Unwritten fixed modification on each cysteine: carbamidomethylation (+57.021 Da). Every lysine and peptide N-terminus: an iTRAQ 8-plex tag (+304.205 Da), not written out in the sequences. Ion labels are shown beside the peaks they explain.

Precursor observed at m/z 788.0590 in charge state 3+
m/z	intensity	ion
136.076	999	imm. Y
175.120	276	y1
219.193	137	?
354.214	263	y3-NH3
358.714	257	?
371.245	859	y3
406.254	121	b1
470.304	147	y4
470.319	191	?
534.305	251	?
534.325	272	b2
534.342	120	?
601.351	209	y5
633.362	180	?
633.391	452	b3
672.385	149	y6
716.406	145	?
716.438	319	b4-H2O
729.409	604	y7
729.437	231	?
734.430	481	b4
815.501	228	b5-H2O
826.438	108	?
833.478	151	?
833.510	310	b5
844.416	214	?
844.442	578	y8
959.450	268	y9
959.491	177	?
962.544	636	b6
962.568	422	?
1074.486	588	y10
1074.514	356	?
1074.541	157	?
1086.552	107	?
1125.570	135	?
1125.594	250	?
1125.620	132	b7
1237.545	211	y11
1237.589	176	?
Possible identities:
  TQVTVEYYN[+0.9840]DN[+0.9840]GAMVPVR, confident, 98%
PTMs: deamidation on N9 and deamidation on N11 | Formula: C96[13C]7H160N25[15N]O35S | Calculated mass: 2361.1465 Da | Precursor mass error: +3.7 ppm | Explained intensity: 68% | Bonds covered: 16 of 17 | Observed mass: 2361.155 Da

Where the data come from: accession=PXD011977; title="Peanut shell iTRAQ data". This one is from Arachis hypogaea. Conditions of this sample: run type: fraction series; material: shell; extract: high-pH reversed-phase peptide fraction; itraq channels: mixed treatment conditions. For digestion, trypsin was used. MS/MS acquired on TripleTOF 5600.